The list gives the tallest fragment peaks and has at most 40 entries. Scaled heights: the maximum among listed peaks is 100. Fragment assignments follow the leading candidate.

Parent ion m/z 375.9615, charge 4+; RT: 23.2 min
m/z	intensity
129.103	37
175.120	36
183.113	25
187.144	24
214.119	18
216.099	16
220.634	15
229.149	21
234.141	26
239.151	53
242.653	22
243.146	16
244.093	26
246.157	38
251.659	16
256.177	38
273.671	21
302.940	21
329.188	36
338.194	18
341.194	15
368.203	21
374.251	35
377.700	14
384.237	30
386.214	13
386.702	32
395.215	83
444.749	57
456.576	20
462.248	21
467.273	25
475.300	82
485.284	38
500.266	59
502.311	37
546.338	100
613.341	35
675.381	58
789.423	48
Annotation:
m/z 175.120: y1
m/z 214.119: int. VN
m/z 216.099: int. NE-CO
m/z 229.149: y4-H2O 2+
m/z 234.141: b4-H2O 2+
m/z 239.151: b2-NH3
m/z 243.146: b4 2+
m/z 244.093: int. NE
m/z 246.157: y2
m/z 256.177: b2
m/z 273.671: y5 2+
m/z 329.188: y6-H2O 2+
m/z 338.194: y6 2+
m/z 374.251: y3
m/z 384.237: b3
m/z 386.214: y7-H2O 2+
m/z 386.702: y7-NH3 2+
m/z 395.215: y7 2+
m/z 444.749: y8 2+
m/z 467.273: b4-H2O
m/z 475.300: y4
m/z 485.284: b4
m/z 500.266: y9-NH3 2+
m/z 546.338: y5
m/z 613.341: b5
m/z 675.381: y6
m/z 789.423: y7
Likeliest peptide: VRQTQVNEATKAR 0.99
Formula: C61H109N23O21
Calculated mass: 1499.8168 Da
Mass error: +0.0 ppm
Intensity explained: 79%
Backbone bonds with an ion: 11 of 12
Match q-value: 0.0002
Source protein: U4/U6 small nuclear ribonucleoprotein Prp31 (PRPF31, Q8WWY3)
Taxon: Homo sapiens
Neutral mass: 1499.817 Da

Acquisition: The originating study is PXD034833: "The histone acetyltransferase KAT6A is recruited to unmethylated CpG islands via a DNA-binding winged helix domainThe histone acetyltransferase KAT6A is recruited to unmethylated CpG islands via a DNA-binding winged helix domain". Source species: Homo sapiens. Affinity purification–mass spectrometry to identify interaction partners of the histone acetyltransferase KAT6A. FLAG-HA-tagged wild-type KAT6A, a winged helix WH1 KQ-AA DNA-binding mutant and a FLAG-HA-GFP control were stably expressed in HEK293 cells and immunoprecipitated, in biological triplicates. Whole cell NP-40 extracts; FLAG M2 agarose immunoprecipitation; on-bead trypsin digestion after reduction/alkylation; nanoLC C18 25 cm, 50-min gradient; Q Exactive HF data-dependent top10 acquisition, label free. Recorded for this sample: strain: HEK293; material: cells; extract: FLAG immunoprecipitation. The protease here was trypsin. The instrument was Q Exactive HF, and the fragmentation method was HCD.